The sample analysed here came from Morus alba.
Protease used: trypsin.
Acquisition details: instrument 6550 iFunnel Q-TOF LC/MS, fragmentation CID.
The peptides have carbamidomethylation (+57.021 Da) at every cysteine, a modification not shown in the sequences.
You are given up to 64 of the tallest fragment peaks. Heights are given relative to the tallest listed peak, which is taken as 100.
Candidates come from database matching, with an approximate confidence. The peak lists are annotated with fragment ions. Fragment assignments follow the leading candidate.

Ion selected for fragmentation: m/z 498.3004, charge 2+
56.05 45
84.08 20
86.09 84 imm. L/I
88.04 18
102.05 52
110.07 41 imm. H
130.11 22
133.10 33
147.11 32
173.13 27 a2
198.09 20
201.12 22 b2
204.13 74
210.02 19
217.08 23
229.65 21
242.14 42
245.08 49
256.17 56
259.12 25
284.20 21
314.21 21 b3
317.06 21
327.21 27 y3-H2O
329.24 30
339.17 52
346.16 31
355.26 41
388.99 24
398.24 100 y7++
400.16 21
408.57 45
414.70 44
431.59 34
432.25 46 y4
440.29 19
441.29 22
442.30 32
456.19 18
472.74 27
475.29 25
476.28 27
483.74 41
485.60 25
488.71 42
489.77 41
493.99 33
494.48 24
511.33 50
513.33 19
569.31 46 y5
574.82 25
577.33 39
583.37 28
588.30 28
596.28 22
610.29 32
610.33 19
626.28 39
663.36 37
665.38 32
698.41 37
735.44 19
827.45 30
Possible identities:
1. SLLLHSVAR, probability 90%
Formula: C44H78N14O12 | Error: -6.1 ppm | From protein: Uncharacterized protein (L484_005568, W9R3Q9) | Position in protein: 36-44 | Precursor neutral mass: 994.586 Da | Order not fixed by the main ion series: S1-L2, S6-R9